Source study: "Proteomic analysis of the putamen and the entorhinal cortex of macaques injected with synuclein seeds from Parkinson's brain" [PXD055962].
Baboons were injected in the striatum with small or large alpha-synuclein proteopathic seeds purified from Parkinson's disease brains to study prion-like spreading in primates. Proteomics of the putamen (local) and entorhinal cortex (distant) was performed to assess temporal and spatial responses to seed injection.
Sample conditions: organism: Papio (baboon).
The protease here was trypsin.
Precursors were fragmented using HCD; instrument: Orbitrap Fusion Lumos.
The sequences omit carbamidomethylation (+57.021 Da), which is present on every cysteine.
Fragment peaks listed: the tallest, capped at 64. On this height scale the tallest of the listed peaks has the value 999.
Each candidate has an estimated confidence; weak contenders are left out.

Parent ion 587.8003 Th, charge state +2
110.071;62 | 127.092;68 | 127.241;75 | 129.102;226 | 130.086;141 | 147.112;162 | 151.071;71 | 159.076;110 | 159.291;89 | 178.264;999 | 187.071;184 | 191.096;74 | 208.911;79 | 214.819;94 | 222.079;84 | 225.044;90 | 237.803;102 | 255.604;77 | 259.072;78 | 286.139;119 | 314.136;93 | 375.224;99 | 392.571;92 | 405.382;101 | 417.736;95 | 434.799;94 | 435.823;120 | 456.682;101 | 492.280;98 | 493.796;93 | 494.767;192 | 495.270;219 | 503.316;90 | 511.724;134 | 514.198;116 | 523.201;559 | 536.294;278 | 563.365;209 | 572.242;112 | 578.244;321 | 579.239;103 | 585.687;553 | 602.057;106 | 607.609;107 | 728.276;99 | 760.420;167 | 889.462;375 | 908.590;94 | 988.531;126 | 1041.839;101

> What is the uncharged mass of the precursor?
Result 1173.586 Da; calc: (m/z − 1.00728) × 2.

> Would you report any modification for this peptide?
No modification to report.

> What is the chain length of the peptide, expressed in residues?
10 residues.

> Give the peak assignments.
129.102: y1-H2O | 130.086: y1-NH3 | 147.112: y1 | 159.076: a2 | 187.071: b2 | 286.139: b3 | 375.224: y3 | 494.767: y8(2+) | 495.270: y8(2+) iso1 | 503.316: y4 | 760.420: y6 | 889.462: y7 | 988.531: y8

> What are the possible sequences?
{"GEVEQEKLDK": "99%"}

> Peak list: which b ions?
b2 and b3.

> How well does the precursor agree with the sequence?
Against the calculated m/z of 587.8011, the error is -1.4 ppm.

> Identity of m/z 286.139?
It is b3 at m/z 286.139: the first 3 residues (GEV), charge 1+.